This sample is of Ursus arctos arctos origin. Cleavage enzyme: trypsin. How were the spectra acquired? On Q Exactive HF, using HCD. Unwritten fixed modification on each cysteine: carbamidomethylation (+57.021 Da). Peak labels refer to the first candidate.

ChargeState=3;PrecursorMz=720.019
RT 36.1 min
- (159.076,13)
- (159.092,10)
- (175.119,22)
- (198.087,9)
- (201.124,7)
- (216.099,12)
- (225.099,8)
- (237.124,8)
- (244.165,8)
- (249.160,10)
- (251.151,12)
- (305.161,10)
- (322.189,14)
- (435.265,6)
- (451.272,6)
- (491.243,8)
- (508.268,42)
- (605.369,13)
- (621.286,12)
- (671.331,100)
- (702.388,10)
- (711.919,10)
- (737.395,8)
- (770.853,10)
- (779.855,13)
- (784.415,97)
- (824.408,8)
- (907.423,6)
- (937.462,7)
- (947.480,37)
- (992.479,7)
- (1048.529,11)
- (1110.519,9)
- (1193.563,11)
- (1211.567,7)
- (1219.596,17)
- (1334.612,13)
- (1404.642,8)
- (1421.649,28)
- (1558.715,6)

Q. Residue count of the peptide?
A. Residues: 18.

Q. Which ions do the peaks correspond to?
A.
175.119 → y1 +R
322.189 → y2 +F
508.268 → y3 +W
671.331 → y4 +Y
784.415 → y5 +L
947.480 → y6 +Y
1048.529 → y7 +T
1219.596 → y9 +GN
1334.612 → y10 +N[Deamidated]
1421.649 → y11 +S
1558.715 → y12 +H
779.855 → y12^2+
159.076 → b2 +AS
737.395 → b7
1110.519 → b11
1211.567 → b12 +T
305.161 → y2-17
491.243 → y3-17
770.853 → y12-18^2+
1193.563 → b12-18
198.087 → int(SQ-18)
201.124 → int(SL)
216.099 → int(SQ)
225.099 → int(HS)
251.151 → int(LH)
159.092 → imm W

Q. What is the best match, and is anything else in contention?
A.
1. ASQSLLHSN[Deamidated]GNTYLYWFR 0.98

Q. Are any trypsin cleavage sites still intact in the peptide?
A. Missed sites: 0.

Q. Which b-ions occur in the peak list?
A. b2, b7, b11 and b12.

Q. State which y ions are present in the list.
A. y1, y2, y3, y4, y5, y6, y7, y9, y10, y11 and y12.